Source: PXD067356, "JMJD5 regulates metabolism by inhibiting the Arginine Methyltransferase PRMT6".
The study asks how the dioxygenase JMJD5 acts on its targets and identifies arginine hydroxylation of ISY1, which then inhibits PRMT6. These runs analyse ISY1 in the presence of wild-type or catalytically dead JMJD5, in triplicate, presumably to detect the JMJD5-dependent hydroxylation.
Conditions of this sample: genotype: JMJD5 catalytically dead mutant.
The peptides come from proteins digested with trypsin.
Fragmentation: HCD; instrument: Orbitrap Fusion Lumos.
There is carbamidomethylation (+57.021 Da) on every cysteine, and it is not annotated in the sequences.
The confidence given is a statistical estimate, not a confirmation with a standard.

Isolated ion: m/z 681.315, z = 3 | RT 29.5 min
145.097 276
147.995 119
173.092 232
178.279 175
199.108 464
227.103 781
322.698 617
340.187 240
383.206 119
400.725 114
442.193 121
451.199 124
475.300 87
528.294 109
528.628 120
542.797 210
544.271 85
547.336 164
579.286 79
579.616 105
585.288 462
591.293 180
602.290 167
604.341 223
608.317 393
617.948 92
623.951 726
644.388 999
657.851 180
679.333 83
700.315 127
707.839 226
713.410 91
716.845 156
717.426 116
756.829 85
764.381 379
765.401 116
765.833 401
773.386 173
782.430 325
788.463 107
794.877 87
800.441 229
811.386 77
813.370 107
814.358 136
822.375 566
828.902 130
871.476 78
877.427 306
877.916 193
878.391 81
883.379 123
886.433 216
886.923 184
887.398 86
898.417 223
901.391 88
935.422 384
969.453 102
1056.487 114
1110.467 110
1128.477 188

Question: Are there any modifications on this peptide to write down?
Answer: Yes, record phosphorylation on S14.

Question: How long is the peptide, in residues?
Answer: 19 residues in total.

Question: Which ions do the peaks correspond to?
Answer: 644.388 = y5 | 623.951 = y17+++ | 322.698 = y5++ | 822.375 = y15++ | 765.833 = y14++ | 935.422 = y17++ | 145.097 = a2 | 340.187 = PEL internal | 173.092 = b2 | 800.441 = y7-H3PO4 | 898.417 = y7 | 886.433 = y17-H3PO4++ | 773.386 = y15-H3PO4++ | 547.336 = y4 | 716.845 = y14-H3PO4++ | 1056.487 = y9 | 400.725 = y7-H3PO4++ | 813.370 = y15-H2O++ | 969.453 = y8 | 713.410 = y6-H3PO4 | 756.829 = y14-H2O++ | 878.391 = y16-NH3++ | 871.476 = y8-H3PO4 | 811.386 = y6

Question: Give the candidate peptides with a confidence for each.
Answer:
1) ATPELGSSENSASS[Phospho]PPRFK (prob. 0.98)